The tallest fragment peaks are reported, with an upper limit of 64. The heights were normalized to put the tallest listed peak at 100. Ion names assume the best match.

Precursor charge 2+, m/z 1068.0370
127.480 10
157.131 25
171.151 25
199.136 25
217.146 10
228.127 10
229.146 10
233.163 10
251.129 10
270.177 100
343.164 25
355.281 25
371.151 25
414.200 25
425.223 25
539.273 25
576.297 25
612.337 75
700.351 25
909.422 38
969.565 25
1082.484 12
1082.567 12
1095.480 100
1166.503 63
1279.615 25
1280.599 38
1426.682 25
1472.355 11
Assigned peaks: 425.223 [y3] | 909.422 [y7] | 1095.480 [y9] | 1166.503 [y10] | 1279.615 [y11] | 1426.682 [y12] | 270.177 [b3] | 612.337 [b6] | 171.151 [a2] | 343.164 [int IND] | 414.200 [int AIND]
Leading candidate: VVAINDPFIAADYASYMFK, probable, 90%
Elemental formula: C101H147N21O28S
Intensity explained: 61%
Cleavages seen: 8 of 18
Residues the ladder does not order: V1-A3, I4-D6, A11-D12, Y13-Y16, M17-K19

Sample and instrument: Schwanniomyces etchellsii was grown in freshwater-based (YPD) or seawater-based (SW-YPD) medium and sampled at different growth stages. Proteomes were compared to find molecular features behind its halotolerance. The sample: organism: Schwanniomyces etchellsii; strain: CECT 11406; material: yeast cells. Enzyme: trypsin. Note that the instrument was TripleTOF 6600+.